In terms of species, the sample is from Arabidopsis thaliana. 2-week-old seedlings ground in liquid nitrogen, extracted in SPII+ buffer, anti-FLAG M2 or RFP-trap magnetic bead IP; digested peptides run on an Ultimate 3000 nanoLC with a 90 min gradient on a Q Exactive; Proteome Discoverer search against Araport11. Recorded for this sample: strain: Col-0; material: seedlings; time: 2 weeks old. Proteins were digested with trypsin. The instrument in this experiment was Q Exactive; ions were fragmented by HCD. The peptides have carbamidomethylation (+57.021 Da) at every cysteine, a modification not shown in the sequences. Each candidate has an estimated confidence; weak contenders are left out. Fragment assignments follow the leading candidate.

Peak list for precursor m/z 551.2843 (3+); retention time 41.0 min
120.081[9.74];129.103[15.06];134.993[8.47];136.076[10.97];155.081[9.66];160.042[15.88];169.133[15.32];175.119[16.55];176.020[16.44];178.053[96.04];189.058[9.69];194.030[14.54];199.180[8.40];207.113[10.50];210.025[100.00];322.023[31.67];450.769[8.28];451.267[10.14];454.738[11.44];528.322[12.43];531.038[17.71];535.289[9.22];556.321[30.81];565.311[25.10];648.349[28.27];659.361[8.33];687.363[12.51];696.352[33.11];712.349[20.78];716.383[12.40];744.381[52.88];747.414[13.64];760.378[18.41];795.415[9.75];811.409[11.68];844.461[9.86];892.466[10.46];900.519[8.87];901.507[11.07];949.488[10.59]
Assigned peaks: 136.08 (immonium Y), 175.12 (y1), 451.27 (y3), 454.74 (y7 2+), 556.32 (b6), 565.31 (y4), 648.35 (y5-CH4SO), 687.36 (b7), 712.35 (y5), 744.38 (b8), 747.41 (y6-CH4SO), 811.41 (y6)
Top hit: ALRGSAMGPVM(ox)NYLR - fair or ALRGSAM(ox)GPVMNYLR - speculative
Protein match: Coilin (COIL, Q8RWK8); Measured neutral mass: 1650.831 Da